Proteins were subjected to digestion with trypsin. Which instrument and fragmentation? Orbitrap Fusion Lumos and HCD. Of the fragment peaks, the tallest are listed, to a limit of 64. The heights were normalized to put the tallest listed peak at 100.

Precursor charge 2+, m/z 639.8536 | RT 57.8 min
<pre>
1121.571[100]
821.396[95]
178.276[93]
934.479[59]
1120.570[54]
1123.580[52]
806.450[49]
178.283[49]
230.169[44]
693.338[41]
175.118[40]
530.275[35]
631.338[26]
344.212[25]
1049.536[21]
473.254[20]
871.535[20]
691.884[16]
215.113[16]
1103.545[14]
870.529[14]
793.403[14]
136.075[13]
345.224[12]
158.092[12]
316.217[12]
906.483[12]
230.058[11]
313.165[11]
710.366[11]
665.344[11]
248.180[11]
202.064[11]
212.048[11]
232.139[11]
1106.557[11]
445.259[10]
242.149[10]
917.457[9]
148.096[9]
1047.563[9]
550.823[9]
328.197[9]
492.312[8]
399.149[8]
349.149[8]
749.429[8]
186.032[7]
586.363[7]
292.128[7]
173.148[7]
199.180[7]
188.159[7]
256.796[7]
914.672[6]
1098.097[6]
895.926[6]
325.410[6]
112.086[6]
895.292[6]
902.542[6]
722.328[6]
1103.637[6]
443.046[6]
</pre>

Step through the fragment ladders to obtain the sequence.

The 2+ precursor at m/z 639.8536 corresponds to a neutral mass of 1277.693 Da.

y ions in order from the C-terminus, measured from water plus a proton (19.018):
y1 175.118: +156.100 = R
y2 232.139: +57.021 = G
y3 345.224: +113.085 = L/I
y5 586.363: +241.139 = a gap that fits L/I + Q (order open)
y6 749.429: +163.066 = Y
y7 806.450: +57.021 = G
Delta (MH+ - last y): 472.25 = a gap that fits D + Q, or E + N, or G + W, after taking off the terminal +229.16 (order open)

b series, read from the N-terminus, beginning at a proton (1.007):
b1 344.212: +343.205 = N with the terminal +229.16
b2 473.254: +129.042 = E
b3 530.275: +57.021 = G
b4 693.338: +163.063 = Y
b5 821.396: +128.058 = Q
b6 934.479: +113.083 = L/I
b7 1047.563: +113.084 = L/I
Last b -> MH+ - H2O (whole peptide): 213.13 = a gap that fits G + R, or N + V (order open)

The matching peptide is [+229.1629]-NEGYQLIGR; 1277.693 Da is its calculated mass. These steps cannot tell L from I.

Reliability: secure, 99%
Annotation: [(112.086, "imm(R-NH3)"), (136.075, "imm(Y)"), (158.092, "y1-NH3"), (175.118, "y1"), (215.113, "y2-NH3"), (230.169, "cleaved tag"), (232.139, "y2"), (242.149, "internal QL"), (292.128, "internal YQ"), (316.217, "a1"), (328.197, "y3-NH3"), (344.212, "b1"), (345.224, "y3"), (349.149, "internal GYQ"), (445.259, "a2"), (473.254, "b2"), (530.275, "b3"), (586.363, "y5"), (631.338, "prec-NH3++"), (665.344, "a4"), (693.338, "b4"), (749.429, "y6"), (793.403, "a5"), (806.450, "y7"), (821.396, "b5"), (906.483, "a6"), (917.457, "b6-NH3"), (934.479, "b6"), (1047.563, "b7")]